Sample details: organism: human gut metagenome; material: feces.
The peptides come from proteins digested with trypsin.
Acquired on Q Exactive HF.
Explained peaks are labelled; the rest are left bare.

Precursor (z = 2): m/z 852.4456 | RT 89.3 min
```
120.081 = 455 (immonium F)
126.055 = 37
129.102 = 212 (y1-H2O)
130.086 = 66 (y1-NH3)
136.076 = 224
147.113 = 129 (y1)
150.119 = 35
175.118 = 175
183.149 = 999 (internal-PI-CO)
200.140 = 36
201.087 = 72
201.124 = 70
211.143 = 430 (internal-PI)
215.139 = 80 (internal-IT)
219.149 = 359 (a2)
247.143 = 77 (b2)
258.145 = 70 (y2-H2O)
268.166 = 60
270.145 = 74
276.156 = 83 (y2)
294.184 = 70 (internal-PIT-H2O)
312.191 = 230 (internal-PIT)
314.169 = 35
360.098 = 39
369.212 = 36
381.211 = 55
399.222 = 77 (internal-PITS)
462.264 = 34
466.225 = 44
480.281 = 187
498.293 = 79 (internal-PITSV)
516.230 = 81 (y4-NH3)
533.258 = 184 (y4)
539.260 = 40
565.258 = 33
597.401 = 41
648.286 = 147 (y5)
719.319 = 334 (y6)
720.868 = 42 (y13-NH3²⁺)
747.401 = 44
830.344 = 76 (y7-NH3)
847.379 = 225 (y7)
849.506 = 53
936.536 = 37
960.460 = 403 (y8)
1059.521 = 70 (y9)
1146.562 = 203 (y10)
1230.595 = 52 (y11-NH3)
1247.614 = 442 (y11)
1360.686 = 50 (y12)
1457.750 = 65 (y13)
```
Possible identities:
1. FVPITSVIQADQEEK	99%
PTMs: none
Elemental formula: C76H122N18O26
Theoretical neutral mass: 1702.8778 Da
Backbone bonds with an ion: 12 of 14
Neutral mass: 1702.877 Da
Order not shown by the fragments: F1-V2, Q12-E13